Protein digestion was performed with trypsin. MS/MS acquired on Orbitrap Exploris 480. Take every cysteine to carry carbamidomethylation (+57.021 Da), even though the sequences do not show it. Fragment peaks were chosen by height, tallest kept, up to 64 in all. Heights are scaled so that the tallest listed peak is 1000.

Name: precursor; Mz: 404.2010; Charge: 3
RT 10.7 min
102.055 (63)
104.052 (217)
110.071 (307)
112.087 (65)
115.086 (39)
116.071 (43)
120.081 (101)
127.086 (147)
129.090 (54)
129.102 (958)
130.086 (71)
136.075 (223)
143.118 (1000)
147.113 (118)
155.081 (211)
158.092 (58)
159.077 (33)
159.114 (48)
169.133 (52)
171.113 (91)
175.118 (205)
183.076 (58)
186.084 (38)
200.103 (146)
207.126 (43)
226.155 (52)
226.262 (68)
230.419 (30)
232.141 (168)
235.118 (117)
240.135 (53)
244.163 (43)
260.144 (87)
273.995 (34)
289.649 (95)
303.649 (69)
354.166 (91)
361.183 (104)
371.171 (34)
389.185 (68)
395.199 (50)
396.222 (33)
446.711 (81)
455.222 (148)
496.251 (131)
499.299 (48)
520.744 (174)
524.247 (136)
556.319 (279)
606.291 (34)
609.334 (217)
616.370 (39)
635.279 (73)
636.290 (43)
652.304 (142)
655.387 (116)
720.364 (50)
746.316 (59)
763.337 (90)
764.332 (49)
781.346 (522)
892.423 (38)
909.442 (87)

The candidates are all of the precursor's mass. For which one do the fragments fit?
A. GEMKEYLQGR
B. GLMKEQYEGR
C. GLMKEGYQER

B fits best. The counts of b and y ions that match are 2 for A, 10 for B and 7 for C.

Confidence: 99%
Fragment matches: immonium E = 102.055, immonium M = 104.052, immonium R-NH3 = 112.087, immonium Y = 136.075, a2 = 143.118, y1-NH3 = 158.092, b2 = 171.113, y1 = 175.118, y2 = 232.141, internal MK = 260.144, y3 = 361.183, internal MKE = 389.185, y7-NH3^2 = 446.711, y7^2 = 455.222, y8^2 = 520.744, y4 = 524.247, y5-NH3 = 635.279, y5 = 652.304, y6-H2O = 763.337, y6 = 781.346, y7-NH3 = 892.423, y7 = 909.442